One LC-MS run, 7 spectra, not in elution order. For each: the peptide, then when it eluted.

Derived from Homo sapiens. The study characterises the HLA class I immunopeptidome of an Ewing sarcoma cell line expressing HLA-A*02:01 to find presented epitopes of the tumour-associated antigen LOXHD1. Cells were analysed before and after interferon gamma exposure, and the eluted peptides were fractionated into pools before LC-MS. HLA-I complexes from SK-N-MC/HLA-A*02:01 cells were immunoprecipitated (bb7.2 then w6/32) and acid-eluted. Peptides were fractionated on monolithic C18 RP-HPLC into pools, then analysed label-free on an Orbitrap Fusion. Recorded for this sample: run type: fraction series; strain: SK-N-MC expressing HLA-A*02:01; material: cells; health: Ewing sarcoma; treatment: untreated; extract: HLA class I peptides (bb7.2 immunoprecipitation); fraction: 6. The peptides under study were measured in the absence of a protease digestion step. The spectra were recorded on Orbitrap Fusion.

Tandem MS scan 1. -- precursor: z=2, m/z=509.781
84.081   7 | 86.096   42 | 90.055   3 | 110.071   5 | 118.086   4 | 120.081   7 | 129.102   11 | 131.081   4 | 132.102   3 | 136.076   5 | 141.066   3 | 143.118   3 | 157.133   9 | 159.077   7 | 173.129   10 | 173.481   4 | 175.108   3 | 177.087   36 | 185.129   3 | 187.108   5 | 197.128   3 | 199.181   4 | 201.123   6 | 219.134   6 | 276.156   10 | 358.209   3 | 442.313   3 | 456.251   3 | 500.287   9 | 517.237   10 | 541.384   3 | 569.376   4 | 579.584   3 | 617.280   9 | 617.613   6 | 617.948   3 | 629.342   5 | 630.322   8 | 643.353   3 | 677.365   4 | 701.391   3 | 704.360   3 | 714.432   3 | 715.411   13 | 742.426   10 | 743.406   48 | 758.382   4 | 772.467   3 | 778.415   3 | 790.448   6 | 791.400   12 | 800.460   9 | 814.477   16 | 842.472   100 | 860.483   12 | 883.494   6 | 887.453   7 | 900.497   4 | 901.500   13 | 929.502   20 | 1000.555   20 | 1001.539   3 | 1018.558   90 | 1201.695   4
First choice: GTDSRLLVSA
Confidence: confident
Fragment assignments:
84.081   7 ? | 86.096   42 Imm-L/I | 90.055   3 y1 | 110.071   5 ? | 118.086   4 ? | 120.081   7 ? | 129.102   11 ? | 131.081   4 a2 | 132.102   3 ? | 136.076   5 ? | 141.066   3 b2-H2O | 143.118   3 ? | 157.133   9 ? | 159.077   7 b2 | 173.129   10 ? | 173.481   4 ? | 175.108   3 ? | 177.087   36 y2 | 185.129   3 ? | 187.108   5 VS internal | 197.128   3 ? | 199.181   4 ? | 201.123   6 ? | 219.134   6 ? | 276.156   10 y3 | 358.209   3 ? | 442.313   3 ? | 456.251   3 b9-H2O(2+) | 500.287   9 ? | 517.237   10 b5 | 541.384   3 ? | 569.376   4 ? | 579.584   3 ? | 617.280   9 ? | 617.613   6 ? | 617.948   3 ? | 629.342   5 ? | 630.322   8 b6 | 643.353   3 ? | 677.365   4 ? | 701.391   3 ? | 704.360   3 ? | 714.432   3 ? | 715.411   13 a7 | 742.426   10 ? | 743.406   48 b7 | 758.382   4 ? | 772.467   3 ? | 778.415   3 ? | 790.448   6 ? | 791.400   12 ? | 800.460   9 ? | 814.477   16 a8 | 842.472   100 b8 | 860.483   12 y8 | 883.494   6 ? | 887.453   7 ? | 900.497   4 ? | 901.500   13 ? | 929.502   20 b9 | 1000.555   20 ? | 1001.539   3 ? | 1018.558   90 precursor | 1201.695   4 ?
Eluted at 46.5 min

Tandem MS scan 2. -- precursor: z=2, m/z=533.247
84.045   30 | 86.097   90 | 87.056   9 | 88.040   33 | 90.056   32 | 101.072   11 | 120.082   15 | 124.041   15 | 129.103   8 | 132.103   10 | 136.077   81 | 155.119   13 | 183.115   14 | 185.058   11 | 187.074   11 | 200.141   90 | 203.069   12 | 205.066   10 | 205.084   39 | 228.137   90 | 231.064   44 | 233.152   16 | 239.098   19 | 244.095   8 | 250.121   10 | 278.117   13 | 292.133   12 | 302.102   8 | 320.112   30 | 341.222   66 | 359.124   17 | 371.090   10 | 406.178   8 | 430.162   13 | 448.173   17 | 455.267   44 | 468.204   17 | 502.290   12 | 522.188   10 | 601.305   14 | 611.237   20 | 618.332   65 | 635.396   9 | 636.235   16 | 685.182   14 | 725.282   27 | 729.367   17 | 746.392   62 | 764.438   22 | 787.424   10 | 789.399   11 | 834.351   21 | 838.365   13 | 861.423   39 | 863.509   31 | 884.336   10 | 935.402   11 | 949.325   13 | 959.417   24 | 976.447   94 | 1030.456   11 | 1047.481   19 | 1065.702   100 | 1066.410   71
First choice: NLINYQDDA
Confidence: confident
Fragment assignments:
84.045   30 Imm-Q-NH3 | 86.097   90 Imm-L/I | 87.056   9 a1 | 88.040   33 Imm-D | 90.056   32 y1 | 101.072   11 Imm-Q | 120.082   15 ? | 124.041   15 ? | 129.103   8 ? | 132.103   10 ? | 136.077   81 Imm-Y | 155.119   13 ? | 183.115   14 ? | 185.058   11 ? | 187.074   11 y2-H2O | 200.141   90 a2 | 203.069   12 DD-CO internal | 205.066   10 ? | 205.084   39 y2 | 228.137   90 b2 | 231.064   44 DD internal | 233.152   16 ? | 239.098   19 ? | 244.095   8 QD internal | 250.121   10 NY-CO internal | 278.117   13 NY internal | 292.133   12 YQ internal | 302.102   8 y3-H2O | 320.112   30 y3 | 341.222   66 b3 | 359.124   17 QDD internal | 371.090   10 ? | 406.178   8 NYQ internal | 430.162   13 y4-H2O | 448.173   17 y4 | 455.267   44 b4 | 468.204   17 ? | 502.290   12 ? | 522.188   10 YQDD internal | 601.305   14 b5-NH3 | 611.237   20 y5 | 618.332   65 b5 | 635.396   9 ? | 636.235   16 ? | 685.182   14 ? | 725.282   27 y6 | 729.367   17 b6-NH3 | 746.392   62 b6 | 764.438   22 ? | 787.424   10 ? | 789.399   11 ? | 834.351   21 ? | 838.365   13 y7 | 861.423   39 b7 | 863.509   31 ? | 884.336   10 ? | 935.402   11 ? | 949.325   13 ? | 959.417   24 b8-NH3 | 976.447   94 b8 | 1030.456   11 ? | 1047.481   19 ? | 1065.702   100 ? | 1066.410   71 ?
Eluted at 59.5 min

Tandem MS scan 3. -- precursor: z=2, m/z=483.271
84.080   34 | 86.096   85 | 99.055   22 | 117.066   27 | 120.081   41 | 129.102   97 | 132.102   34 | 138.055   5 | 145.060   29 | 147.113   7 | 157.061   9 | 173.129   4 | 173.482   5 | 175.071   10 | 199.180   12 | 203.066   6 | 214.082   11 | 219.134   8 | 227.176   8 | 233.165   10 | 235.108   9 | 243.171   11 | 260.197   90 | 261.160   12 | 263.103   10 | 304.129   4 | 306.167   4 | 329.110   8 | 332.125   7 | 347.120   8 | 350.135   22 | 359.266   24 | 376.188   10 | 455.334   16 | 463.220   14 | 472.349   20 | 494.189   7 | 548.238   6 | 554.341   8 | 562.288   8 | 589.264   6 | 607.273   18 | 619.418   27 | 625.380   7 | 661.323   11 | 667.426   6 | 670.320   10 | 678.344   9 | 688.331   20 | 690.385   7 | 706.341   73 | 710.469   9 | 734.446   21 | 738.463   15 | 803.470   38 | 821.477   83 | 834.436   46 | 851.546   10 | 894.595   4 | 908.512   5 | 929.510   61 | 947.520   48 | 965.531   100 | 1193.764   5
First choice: GSSDFLVKI
Confidence: confident
Fragment assignments:
84.080   34 Imm-K-NH3 | 86.096   85 Imm-L/I | 99.055   22 ? | 117.066   27 a2 | 120.081   41 Imm-F | 129.102   97 ? | 132.102   34 y1 | 138.055   5 ? | 145.060   29 b2 | 147.113   7 ? | 157.061   9 SS-H2O internal | 173.129   4 ? | 173.482   5 ? | 175.071   10 SS internal | 199.180   12 ? | 203.066   6 SD internal | 214.082   11 b3-H2O | 219.134   8 ? | 227.176   8 ? | 233.165   10 FL-CO internal | 235.108   9 DF-CO internal | 243.171   11 y2-NH3 | 260.197   90 y2 | 261.160   12 FL internal | 263.103   10 DF internal | 304.129   4 ? | 306.167   4 ? | 329.110   8 b4-H2O | 332.125   7 SDF-H2O internal | 347.120   8 b4 | 350.135   22 SDF internal | 359.266   24 y3 | 376.188   10 DFL internal | 455.334   16 ? | 463.220   14 SDFL internal | 472.349   20 y4 | 494.189   7 b5 | 548.238   6 ? | 554.341   8 ? | 562.288   8 ? | 589.264   6 b6-H2O | 607.273   18 b6 | 619.418   27 y5 | 625.380   7 ? | 661.323   11 ? | 667.426   6 ? | 670.320   10 ? | 678.344   9 a7 | 688.331   20 b7-H2O | 690.385   7 ? | 706.341   73 b7 | 710.469   9 ? | 734.446   21 y6 | 738.463   15 ? | 803.470   38 y7-H2O | 821.477   83 y7 | 834.436   46 b8 | 851.546   10 ? | 894.595   4 ? | 908.512   5 y8 | 929.510   61 ? | 947.520   48 ? | 965.531   100 precursor | 1193.764   5 ?
Eluted at 71.5 min

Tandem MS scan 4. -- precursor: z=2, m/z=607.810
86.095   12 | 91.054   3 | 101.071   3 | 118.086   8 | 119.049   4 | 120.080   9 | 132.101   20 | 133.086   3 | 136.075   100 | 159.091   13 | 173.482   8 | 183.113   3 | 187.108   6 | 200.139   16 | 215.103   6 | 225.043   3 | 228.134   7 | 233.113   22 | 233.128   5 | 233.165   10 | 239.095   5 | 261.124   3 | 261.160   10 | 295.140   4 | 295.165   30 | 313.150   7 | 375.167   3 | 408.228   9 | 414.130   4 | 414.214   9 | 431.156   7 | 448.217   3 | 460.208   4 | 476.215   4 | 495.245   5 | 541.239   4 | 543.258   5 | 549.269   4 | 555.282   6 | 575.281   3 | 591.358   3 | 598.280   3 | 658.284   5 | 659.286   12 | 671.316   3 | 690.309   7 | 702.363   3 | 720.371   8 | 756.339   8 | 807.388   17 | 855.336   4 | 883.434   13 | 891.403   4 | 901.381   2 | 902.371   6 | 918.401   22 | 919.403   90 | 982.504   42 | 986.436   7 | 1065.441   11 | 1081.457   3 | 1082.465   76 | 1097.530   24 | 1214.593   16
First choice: FLFPSQYVDV
Confidence: confident
Fragment assignments:
86.095   12 Imm-L/I | 91.054   3 ? | 101.071   3 Imm-Q | 118.086   8 y1 | 119.049   4 ? | 120.080   9 Imm-F | 132.101   20 ? | 133.086   3 ? | 136.075   100 Imm-Y | 159.091   13 ? | 173.482   8 ? | 183.113   3 ? | 187.108   6 ? | 200.139   16 ? | 215.103   6 y2-H2O | 225.043   3 ? | 228.134   7 ? | 233.113   22 y2 | 233.128   5 ? | 233.165   10 a2 | 239.095   5 ? | 261.124   3 ? | 261.160   10 b2 | 295.140   4 PSQ-H2O internal | 295.165   30 ? | 313.150   7 PSQ internal | 375.167   3 ? | 408.228   9 b3 | 414.130   4 ? | 414.214   9 ? | 431.156   7 ? | 448.217   3 ? | 460.208   4 ? | 476.215   4 PSQY internal | 495.245   5 y4 | 541.239   4 ? | 543.258   5 ? | 549.269   4 ? | 555.282   6 ? | 575.281   3 PSQYV internal | 591.358   3 ? | 598.280   3 ? | 658.284   5 ? | 659.286   12 ? | 671.316   3 ? | 690.309   7 PSQYVD internal | 702.363   3 b6-H2O | 720.371   8 b6 | 756.339   8 ? | 807.388   17 y7 | 855.336   4 ? | 883.434   13 b7 | 891.403   4 ? | 901.381   2 ? | 902.371   6 ? | 918.401   22 ? | 919.403   90 ? | 982.504   42 b8 | 986.436   7 ? | 1065.441   11 ? | 1081.457   3 ? | 1082.465   76 ? | 1097.530   24 b9 | 1214.593   16 ?
Likely also present: NLWEDPYYL (2+, m/z 606.78): 132.101 -> y1 | 228.134 -> b2 | 295.165 -> y2 | 414.214 -> b3 | 543.258 -> b4 | 555.282 -> y4 | 658.284 -> b5 | 918.401 -> b7 | 1081.457 -> b8
Eluted at 104.2 min

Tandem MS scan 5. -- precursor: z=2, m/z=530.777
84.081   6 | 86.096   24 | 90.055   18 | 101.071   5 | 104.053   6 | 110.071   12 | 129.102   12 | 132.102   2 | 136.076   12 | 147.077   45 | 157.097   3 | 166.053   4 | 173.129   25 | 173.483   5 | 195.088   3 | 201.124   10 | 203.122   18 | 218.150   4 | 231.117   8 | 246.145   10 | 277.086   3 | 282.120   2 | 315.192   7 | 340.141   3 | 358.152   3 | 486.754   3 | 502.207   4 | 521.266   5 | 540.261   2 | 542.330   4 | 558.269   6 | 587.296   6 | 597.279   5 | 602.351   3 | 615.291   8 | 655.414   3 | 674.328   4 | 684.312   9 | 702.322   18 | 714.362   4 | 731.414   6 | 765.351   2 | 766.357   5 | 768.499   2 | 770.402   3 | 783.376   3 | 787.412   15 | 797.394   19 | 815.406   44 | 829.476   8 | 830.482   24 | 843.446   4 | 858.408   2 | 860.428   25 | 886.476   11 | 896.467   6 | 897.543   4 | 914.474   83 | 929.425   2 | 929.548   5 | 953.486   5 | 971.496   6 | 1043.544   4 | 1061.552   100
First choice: SIGYHGSIVGA
Confidence: confident
Fragment assignments:
84.081   6 ? | 86.096   24 Imm-L/I | 90.055   18 y1 | 101.071   5 ? | 104.053   6 ? | 110.071   12 Imm-H | 129.102   12 VG-CO internal | 132.102   2 ? | 136.076   12 Imm-Y | 147.077   45 y2 | 157.097   3 VG internal | 166.053   4 ? | 173.129   25 a2 | 173.483   5 ? | 195.088   3 HG internal | 201.124   10 b2 | 203.122   18 ? | 218.150   4 ? | 231.117   8 ? | 246.145   10 y3 | 277.086   3 ? | 282.120   2 HGS internal | 315.192   7 ? | 340.141   3 ? | 358.152   3 GYH internal | 486.754   3 ? | 502.207   4 ? | 521.266   5 ? | 540.261   2 b5-H2O | 542.330   4 ? | 558.269   6 b5 | 587.296   6 a6 | 597.279   5 b6-H2O | 602.351   3 ? | 615.291   8 b6 | 655.414   3 ? | 674.328   4 a7 | 684.312   9 b7-H2O | 702.322   18 b7 | 714.362   4 ? | 731.414   6 ? | 765.351   2 ? | 766.357   5 ? | 768.499   2 ? | 770.402   3 ? | 783.376   3 ? | 787.412   15 a8 | 797.394   19 b8-H2O | 815.406   44 b8 | 829.476   8 ? | 830.482   24 ? | 843.446   4 ? | 858.408   2 ? | 860.428   25 y9 | 886.476   11 a9 | 896.467   6 b9-H2O | 897.543   4 ? | 914.474   83 b9 | 929.425   2 ? | 929.548   5 ? | 953.486   5 b10-H2O | 971.496   6 b10 | 1043.544   4 ? | 1061.552   100 ?
Eluted at 48.9 min

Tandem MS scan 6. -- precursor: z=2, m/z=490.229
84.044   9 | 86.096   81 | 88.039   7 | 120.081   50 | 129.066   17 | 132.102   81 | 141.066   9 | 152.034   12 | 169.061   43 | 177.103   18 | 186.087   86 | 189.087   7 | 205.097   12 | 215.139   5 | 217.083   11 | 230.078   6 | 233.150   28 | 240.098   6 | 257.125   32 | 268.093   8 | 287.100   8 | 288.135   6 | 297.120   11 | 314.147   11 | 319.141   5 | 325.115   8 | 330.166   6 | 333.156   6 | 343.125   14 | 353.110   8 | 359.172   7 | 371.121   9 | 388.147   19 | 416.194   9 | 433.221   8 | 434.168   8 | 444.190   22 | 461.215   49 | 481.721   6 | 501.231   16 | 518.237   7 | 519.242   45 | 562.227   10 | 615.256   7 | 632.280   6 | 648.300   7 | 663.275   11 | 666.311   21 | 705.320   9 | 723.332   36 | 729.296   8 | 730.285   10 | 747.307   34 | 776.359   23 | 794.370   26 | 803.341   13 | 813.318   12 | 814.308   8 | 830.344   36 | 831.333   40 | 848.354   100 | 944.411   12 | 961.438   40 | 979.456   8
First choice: GQAGFGNDTL
Confidence: confident
Fragment assignments:
84.044   9 Imm-Q-NH3 | 86.096   81 Imm-L/I | 88.039   7 Imm-D | 120.081   50 Imm-F | 129.066   17 AG internal | 132.102   81 y1 | 141.066   9 ? | 152.034   12 ? | 169.061   43 b2-NH3 | 177.103   18 GF-CO internal | 186.087   86 b2 | 189.087   7 DT-CO internal | 205.097   12 GF internal | 215.139   5 y2-H2O | 217.083   11 DT internal | 230.078   6 ND internal | 233.150   28 y2 | 240.098   6 b3-NH3 | 257.125   32 b3 | 268.093   8 ? | 287.100   8 GND internal | 288.135   6 ? | 297.120   11 b4-NH3 | 314.147   11 b4 | 319.141   5 FGN internal | 325.115   8 ? | 330.166   6 y3-H2O | 333.156   6 AGFG internal | 343.125   14 ? | 353.110   8 ? | 359.172   7 ? | 371.121   9 ? | 388.147   19 GNDT internal | 416.194   9 ? | 433.221   8 a5 | 434.168   8 FGND internal | 444.190   22 b5-NH3 | 461.215   49 b5 | 481.721   6 ? | 501.231   16 y5-H2O | 518.237   7 b6 | 519.242   45 y5 | 562.227   10 ? | 615.256   7 b7-NH3 | 632.280   6 b7 | 648.300   7 y6-H2O | 663.275   11 ? | 666.311   21 y6 | 705.320   9 y7-H2O | 723.332   36 y7 | 729.296   8 b8-H2O | 730.285   10 b8-NH3 | 747.307   34 b8 | 776.359   23 y8-H2O | 794.370   26 y8 | 803.341   13 ? | 813.318   12 ? | 814.308   8 ? | 830.344   36 b9-H2O | 831.333   40 b9-NH3 | 848.354   100 b9 | 944.411   12 ? | 961.438   40 ? | 979.456   8 precursor
Eluted at 57.6 min

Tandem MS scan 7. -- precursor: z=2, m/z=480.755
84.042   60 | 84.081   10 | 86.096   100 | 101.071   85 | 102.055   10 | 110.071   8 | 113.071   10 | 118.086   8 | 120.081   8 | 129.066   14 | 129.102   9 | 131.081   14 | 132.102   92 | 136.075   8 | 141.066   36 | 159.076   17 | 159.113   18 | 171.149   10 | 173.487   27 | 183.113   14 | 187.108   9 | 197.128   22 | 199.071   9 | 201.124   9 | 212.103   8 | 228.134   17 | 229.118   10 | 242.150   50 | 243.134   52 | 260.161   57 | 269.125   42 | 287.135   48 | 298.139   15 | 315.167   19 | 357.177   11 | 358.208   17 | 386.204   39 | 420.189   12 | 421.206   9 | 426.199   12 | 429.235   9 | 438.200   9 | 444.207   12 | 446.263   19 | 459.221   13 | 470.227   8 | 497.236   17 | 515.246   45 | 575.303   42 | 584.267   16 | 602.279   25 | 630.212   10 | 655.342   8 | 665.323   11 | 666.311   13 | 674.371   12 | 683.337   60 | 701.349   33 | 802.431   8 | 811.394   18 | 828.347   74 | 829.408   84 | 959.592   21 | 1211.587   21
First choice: GTQVESVQL
Confidence: confident
Fragment assignments:
84.042   60 ? | 84.081   10 ? | 86.096   100 Imm-L/I | 101.071   85 Imm-Q | 102.055   10 Imm-E | 110.071   8 ? | 113.071   10 ? | 118.086   8 ? | 120.081   8 ? | 129.066   14 ? | 129.102   9 ? | 131.081   14 a2 | 132.102   92 y1 | 136.075   8 ? | 141.066   36 b2-H2O | 159.076   17 b2 | 159.113   18 SV-CO internal | 171.149   10 ? | 173.487   27 ? | 183.113   14 ? | 187.108   9 SV internal | 197.128   22 ? | 199.071   9 ? | 201.124   9 VE-CO internal | 212.103   8 ? | 228.134   17 QV internal | 229.118   10 VE internal | 242.150   50 y2-H2O | 243.134   52 y2-NH3 | 260.161   57 y2 | 269.125   42 b3-H2O | 287.135   48 b3 | 298.139   15 ? | 315.167   19 SVQ internal | 357.177   11 QVE internal | 358.208   17 a4 | 386.204   39 b4 | 420.189   12 ? | 421.206   9 ? | 426.199   12 ? | 429.235   9 y4-NH3 | 438.200   9 ? | 444.207   12 QVES internal | 446.263   19 y4 | 459.221   13 ? | 470.227   8 ? | 497.236   17 b5-H2O | 515.246   45 b5 | 575.303   42 y5 | 584.267   16 b6-H2O | 602.279   25 b6 | 630.212   10 ? | 655.342   8 ? | 665.323   11 ? | 666.311   13 ? | 674.371   12 y6 | 683.337   60 b7-H2O | 701.349   33 b7 | 802.431   8 y7 | 811.394   18 b8-H2O | 828.347   74 ? | 829.408   84 b8 | 959.592   21 ? | 1211.587   21 ?
Eluted at 58.1 min